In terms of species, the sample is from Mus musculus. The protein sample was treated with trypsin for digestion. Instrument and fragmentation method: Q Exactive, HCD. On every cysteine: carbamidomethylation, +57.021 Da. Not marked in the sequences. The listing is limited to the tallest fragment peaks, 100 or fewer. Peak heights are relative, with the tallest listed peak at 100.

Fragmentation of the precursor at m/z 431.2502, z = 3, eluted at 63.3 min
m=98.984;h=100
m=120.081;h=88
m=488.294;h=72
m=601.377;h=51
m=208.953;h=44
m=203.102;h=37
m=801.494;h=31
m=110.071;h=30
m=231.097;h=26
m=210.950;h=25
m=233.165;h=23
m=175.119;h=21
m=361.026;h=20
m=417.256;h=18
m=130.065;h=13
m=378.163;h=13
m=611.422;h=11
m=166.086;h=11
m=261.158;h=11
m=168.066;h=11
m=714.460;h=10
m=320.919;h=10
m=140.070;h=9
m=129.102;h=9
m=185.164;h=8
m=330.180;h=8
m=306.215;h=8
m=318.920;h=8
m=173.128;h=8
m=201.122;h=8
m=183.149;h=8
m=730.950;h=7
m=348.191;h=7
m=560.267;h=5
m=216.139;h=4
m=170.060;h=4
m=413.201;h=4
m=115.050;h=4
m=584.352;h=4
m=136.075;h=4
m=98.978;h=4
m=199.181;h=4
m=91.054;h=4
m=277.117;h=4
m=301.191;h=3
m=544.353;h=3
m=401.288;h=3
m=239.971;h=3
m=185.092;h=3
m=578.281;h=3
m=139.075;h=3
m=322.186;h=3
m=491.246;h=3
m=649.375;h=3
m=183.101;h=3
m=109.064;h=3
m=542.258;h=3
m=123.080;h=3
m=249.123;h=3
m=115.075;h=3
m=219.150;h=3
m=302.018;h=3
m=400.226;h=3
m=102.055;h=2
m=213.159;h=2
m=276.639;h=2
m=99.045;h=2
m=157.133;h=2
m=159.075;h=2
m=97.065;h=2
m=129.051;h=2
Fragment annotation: 102.055 is immonium E; 120.081 is immonium F; 173.128 is int. LS-28; 175.119 is y1; 201.122 is int. LS; 203.102 is a2; 231.097 is b2; 233.165 is int. FL-28; 249.123 is int. EF-28; 261.158 is int. FL; 277.117 is int. EF; 301.191 is y4^2; 330.180 is int. FLS-18; 348.191 is int. FLS; 378.163 is b3; 400.226 is y2-17; 417.256 is y2; 488.294 is y3; 491.246 is b4; 560.267 is b5-18; 578.281 is b5; 584.352 is y4-17; 601.377 is y4; 714.460 is y5; 801.494 is y6
Assignment: TEFLSLLAK[GG]R
ID confidence: confident, 99%
Modified residues: a diglycine remnant of ubiquitin on K9
Elemental formula: C58H98N16O17
Theoretical neutral mass: 1290.7296 Da
Explained intensity: 52%
Protein match: Unconventional myosin-Ie (Myo1e, E9Q634)
Organism: Mus musculus
Precursor neutral mass: 1290.729 Da